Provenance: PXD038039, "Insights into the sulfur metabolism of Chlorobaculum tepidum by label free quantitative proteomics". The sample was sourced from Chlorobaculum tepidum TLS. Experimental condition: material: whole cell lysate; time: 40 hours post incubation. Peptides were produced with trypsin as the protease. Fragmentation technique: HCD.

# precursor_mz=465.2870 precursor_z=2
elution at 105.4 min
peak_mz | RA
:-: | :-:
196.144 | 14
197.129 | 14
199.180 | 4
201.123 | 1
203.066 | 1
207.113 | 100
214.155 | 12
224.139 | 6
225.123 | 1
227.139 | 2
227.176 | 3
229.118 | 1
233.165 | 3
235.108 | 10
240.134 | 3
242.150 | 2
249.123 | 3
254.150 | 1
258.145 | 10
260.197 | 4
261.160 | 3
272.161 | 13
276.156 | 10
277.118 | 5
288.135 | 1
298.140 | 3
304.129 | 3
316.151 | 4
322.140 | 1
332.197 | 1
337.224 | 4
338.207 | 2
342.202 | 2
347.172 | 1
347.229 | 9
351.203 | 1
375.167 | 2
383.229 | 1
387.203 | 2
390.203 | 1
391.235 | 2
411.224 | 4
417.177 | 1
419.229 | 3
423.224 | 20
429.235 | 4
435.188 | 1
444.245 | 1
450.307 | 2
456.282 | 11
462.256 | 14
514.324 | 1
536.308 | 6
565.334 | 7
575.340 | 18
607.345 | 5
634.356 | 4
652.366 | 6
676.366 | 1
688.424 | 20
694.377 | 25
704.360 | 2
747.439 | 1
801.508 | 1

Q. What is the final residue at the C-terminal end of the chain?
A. Lysine, K.

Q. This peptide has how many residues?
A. It contains 8 residues.

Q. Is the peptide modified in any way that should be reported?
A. No modifications to list.

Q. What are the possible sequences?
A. QILLDSIK
Reliability: confident
Alternative assignments: nothing close

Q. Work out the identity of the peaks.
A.
- a_2, 214.16
- b_2-H2O, 224.14
- b_2-NH3, 225.12
- b_2, 242.15
- y_2, 260.20
- int. LDS-H2O, 298.14
- int. LDS, 316.15
- b_3-H2O, 337.22
- b_3-NH3, 338.21
- int. LLD, 342.20
- y_3, 347.23
- int. LLDS, 429.24
- y_4-H2O, 444.25
- b_4-H2O, 450.31
- p-H2O 2+, 456.28
- y_4, 462.26
- b_5-H2O, 565.33
- y_5, 575.34
- b_6-H2O, 652.37
- y_6, 688.42
- y_7, 801.51
Looks chimeric with: SFSAIFEK [z=2] - b_2 235.11, y_2 276.16, b_3 322.14, y_3 423.22, y_4 536.31, y_5 607.35, y_6 694.38